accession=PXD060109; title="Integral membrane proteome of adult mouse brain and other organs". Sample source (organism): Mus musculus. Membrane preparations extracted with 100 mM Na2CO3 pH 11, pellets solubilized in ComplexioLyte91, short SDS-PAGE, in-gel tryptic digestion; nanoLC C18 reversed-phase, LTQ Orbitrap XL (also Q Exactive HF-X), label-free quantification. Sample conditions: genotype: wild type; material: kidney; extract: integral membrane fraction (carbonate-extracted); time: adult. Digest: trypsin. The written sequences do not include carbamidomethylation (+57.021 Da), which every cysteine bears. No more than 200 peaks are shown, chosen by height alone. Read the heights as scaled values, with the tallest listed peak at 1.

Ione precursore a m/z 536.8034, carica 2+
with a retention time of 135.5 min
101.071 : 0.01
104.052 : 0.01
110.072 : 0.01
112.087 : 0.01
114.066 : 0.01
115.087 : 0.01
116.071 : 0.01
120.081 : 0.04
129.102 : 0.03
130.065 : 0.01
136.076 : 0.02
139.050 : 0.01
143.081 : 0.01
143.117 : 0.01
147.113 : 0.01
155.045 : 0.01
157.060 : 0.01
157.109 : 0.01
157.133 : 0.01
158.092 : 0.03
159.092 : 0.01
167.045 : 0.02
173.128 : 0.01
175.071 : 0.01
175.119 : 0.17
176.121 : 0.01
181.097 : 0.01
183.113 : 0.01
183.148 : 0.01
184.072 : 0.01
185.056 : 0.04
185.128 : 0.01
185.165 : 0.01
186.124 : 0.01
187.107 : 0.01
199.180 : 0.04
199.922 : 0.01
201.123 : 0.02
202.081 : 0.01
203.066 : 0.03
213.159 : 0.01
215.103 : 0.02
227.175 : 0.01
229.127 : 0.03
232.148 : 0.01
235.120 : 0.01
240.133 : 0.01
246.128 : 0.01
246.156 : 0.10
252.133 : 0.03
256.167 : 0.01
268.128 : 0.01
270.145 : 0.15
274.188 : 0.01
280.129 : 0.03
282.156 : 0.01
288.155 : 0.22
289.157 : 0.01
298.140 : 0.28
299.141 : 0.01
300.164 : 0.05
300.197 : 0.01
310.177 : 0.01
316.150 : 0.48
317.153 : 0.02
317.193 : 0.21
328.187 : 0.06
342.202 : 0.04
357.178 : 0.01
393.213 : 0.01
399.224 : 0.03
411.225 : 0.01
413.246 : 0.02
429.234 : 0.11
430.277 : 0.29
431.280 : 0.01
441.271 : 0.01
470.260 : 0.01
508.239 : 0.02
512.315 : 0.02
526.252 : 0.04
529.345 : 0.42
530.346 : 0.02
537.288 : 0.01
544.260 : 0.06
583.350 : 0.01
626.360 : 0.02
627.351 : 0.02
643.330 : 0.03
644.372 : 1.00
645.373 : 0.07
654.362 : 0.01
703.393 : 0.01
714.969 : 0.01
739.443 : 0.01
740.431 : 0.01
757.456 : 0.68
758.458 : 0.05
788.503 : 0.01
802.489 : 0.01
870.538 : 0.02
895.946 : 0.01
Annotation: immonium R-NH3 (112.09), int. AA-CO (115.09), int. AA (143.08), y1-H2O (157.11), int. LA-CO (157.13), y1-NH3 (158.09), int. SL-CO (173.13), a2 (175.07), y1 (175.12), y1 M+1 (176.12), int. SL-H2O (183.11), b2-H2O (185.06), int. LA (185.13), int. VL-CO (185.17), int. DV-CO (187.11), int. LL-CO (199.18), int. SL (201.12), b2 (203.07), int. VL (213.16), int. DV (215.10), int. LL (227.18), y2-NH3 (229.13), y2 (246.16), int. LAA (256.17), a3 (288.16), a3 M+1 (289.16), b3-H2O (298.14), b3-H2O M+1 (299.14), y3-NH3 (300.16), b3 (316.15), b3 M+1 (317.15), y3 (317.19), int. LDV (328.19), int. LLD (342.20), int. DVLA (399.22), b4-H2O (411.23), y4-NH3 (413.25), b4 (429.23), y4 (430.28), y4 M+1 (431.28), int. LLDV (441.27), y5-NH3 (512.32), b5-H2O (526.25), y5 (529.35), y5 M+1 (530.35), b5 (544.26), y6-H2O (626.36), y6-NH3 (627.35), b6 (643.33), y6 (644.37), y6 M+1 (645.37), y7-H2O (739.44), y7-NH3 (740.43), y7 (757.46), y7 M+1 (758.46), y8 (870.54)
Proposed peptide: (+27.99)-SSLLDVLAAR, probable
PTMs: formylation on the N-terminus; Elemental formula: C46H81N13O16; Monoisotopic mass: 1071.5924 Da; Precursor error: -0.2 ppm; Bonds covered: 8 of 9; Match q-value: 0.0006; Organism: Mus musculus; Measured neutral mass: 1071.592 Da